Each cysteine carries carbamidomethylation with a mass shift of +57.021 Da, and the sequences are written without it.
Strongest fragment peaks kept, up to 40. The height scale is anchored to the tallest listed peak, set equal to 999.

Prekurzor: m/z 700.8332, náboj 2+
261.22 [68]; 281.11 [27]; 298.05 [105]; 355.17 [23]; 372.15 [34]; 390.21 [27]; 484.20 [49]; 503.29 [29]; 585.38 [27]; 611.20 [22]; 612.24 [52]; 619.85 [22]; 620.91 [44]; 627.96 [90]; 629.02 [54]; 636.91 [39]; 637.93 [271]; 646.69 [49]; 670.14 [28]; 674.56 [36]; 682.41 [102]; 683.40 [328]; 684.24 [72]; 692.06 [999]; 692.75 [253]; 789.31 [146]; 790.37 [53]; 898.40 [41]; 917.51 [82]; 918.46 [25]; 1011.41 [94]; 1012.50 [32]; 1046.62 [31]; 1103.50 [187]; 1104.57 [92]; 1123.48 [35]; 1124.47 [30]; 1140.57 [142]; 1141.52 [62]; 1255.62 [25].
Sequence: CHGEKGTQIENK
Conf.: 0.99
PTMs: only the fixed ones
Error: +0.3 ppm
Share of listed intensity explained: 73%
Bond coverage: 9 of 11
Protein match: Lengsin (Lgsn, Q7TT51)
Location: 449-460
Taxon: Rattus norvegicus
Precursor neutral mass: 1399.652 Da
Residues whose order the peaks leave open: G6-Q8
Assigned peaks: 261.22 [y(2)], 390.21 [y(3)], 503.29 [y(4)], 789.31 [y(7)], 917.51 [y(8)], 1046.62 [y(9)], 1103.50 [y(10)], 620.91 [y(11)++], 298.05 [b(2)], 355.17 [b(3)], 484.20 [b(4)], 612.24 [b(5)], 898.40 [b(8)], 1011.41 [b(9)], 1140.57 [b(10)], 627.96 [b(11)++], 372.15 [y(3)-H2O], 281.11 [b(2)-NH3], 1123.48 [b(10)-NH3], 692.06 [p-H2O++], 692.75 [p-NH3++], 790.37 [y(7) isotope], 918.46 [y(8) isotope], 1012.50 [b(9) isotope], 1104.57 [y(10) isotope], 1124.47 [b(10)-NH3 isotope], 1141.52 [b(10) isotope]

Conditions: The biological source of the sample is Rattus norvegicus. Sample details: strain: Brown Norway; material: retina. Protease: trypsin. The spectra were recorded on LTQ Orbitrap Velos. The fragment scans are low resolution (about ±0.5 m/z).